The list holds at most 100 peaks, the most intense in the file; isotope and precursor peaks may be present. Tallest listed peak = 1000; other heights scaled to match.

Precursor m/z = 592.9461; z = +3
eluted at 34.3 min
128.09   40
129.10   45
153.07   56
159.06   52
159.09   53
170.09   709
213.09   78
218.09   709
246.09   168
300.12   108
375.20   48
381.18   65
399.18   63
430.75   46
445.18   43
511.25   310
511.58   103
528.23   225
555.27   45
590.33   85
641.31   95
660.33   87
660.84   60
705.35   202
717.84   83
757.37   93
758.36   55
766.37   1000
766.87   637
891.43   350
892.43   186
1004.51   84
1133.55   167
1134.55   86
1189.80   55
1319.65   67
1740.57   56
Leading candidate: NMPDSVEIWDSKNNK (prob. 99%)
Modifications: none; Elemental formula: C75H117N21O27S; Monoisotopic mass: 1775.8148 Da; Mass error: +0.9 ppm; Intensity explained: 78%; Backbone bonds with an ion: 9 of 14; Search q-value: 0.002; Order not shown by the fragments: N1-M2, S5-V6, S11-K12, N13-K15
What each peak is: 375.20 [y3] | 590.33 [y5] | 705.35 [y6] | 891.43 [y7] | 1004.51 [y8] | 1133.55 [y9] | 1319.65 [y11] | 660.33 [y11²⁺] | 717.84 [y12²⁺] | 766.37 [y13²⁺] | 511.25 [y13³⁺] | 246.09 [b2] | 129.10 [y1-H2O] | 757.37 [y13-H2O²⁺] | 218.09 [a2] | 213.09 [PD internal] | 300.12 [PDS internal] | 399.18 [PDSV internal] | 528.23 [PDSVE internal] | 641.31 [PDSVEI internal] | 159.09 [immonium W] | 511.58 [y13³⁺ 13C] | 660.84 [y11²⁺ 13C] | 766.87 [y13²⁺ 13C] | 1134.55 [y9 13C]

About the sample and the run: Sample conditions: organism: Tityus metuendus; material: crude soluble venom; extract: multi-enzymatic limited digestion (trypsin, Glu-C, chymotrypsin); method: nanoLC-MS/MS, Q Exactive Plus, positive mode, DDA Top12. Fragmentation technique: HCD.